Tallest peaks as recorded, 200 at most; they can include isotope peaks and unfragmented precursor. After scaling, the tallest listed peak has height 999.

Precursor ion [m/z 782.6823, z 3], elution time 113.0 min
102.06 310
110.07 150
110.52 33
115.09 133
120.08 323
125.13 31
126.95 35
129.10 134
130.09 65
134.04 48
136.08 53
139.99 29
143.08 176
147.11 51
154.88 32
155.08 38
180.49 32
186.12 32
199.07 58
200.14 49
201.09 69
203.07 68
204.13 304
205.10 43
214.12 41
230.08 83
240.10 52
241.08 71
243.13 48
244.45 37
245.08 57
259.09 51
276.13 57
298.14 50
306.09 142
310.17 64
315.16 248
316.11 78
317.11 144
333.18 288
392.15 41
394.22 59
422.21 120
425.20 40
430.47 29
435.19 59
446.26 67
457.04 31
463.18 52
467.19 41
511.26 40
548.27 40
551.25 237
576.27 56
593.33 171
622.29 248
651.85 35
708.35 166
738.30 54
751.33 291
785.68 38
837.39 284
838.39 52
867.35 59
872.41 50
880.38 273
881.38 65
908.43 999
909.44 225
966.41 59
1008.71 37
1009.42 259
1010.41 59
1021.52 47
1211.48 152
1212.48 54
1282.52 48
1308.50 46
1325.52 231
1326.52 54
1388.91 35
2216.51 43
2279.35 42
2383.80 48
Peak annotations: Imm-E at 102.06; Imm-H at 110.07; a1+ at 115.09; Imm-F at 120.08; y1-H2O+ at 129.10; y1-NH3+ at 130.09; b1+ at 143.08; y1+ at 147.11; a2+ at 186.12; int. EA at 201.09; int. SD at 203.07; y2+ at 204.13; b2+ at 214.12; int. DN at 230.08; int. EE-H2O at 241.08; int. LE at 243.13; int. ED at 245.08; int. EE at 259.09; b5++ at 276.13; y3-H2O+ at 315.16; int. AED at 316.11; int. SDN at 317.11; y3+ at 333.18; int. EDF at 392.15; a4+ at 394.22; b4+ at 422.21; y4+ at 446.26; int. AEDF at 463.18; int. HEAE at 467.19; y9++ at 511.26; b5+ at 551.25; y5+ at 593.33; b6+ at 622.29; y6+ at 708.35; b7+ at 751.33; y7+ at 837.39; y7+ isotope at 838.39; b8+ at 880.38; b8+ isotope at 881.38; y8+ at 908.43; y8+ isotope at 909.44; b9+ at 1009.42; y9+ at 1021.52; b11+ at 1211.48; b12-NH3+ at 1308.50; b12+ at 1325.52; b12+ isotope at 1326.52
First choice: [Carbamyl]-VAAHEAEEESDNIAEDFLEGK
Probability correct: 0.99
Alternative assignments: -
Molecular formula: C98H148N26O41
Monoisotopic mass: 2345.0295 Da
Error: -1.9 ppm
Intensity explained: 81%
Cleavages seen: 18 of 20
Stretches of unproven order: A3-H4, S10-D11

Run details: The sample under study is from Homo sapiens. Sample conditions: material: T lymphocyte nuclei; extract: TiO2 phosphopeptide enrichment; silac mix: resting vs IL-2 stimulated 5 min. Enzymatic digestion was performed using trypsin. How were the ions fragmented? By HCD.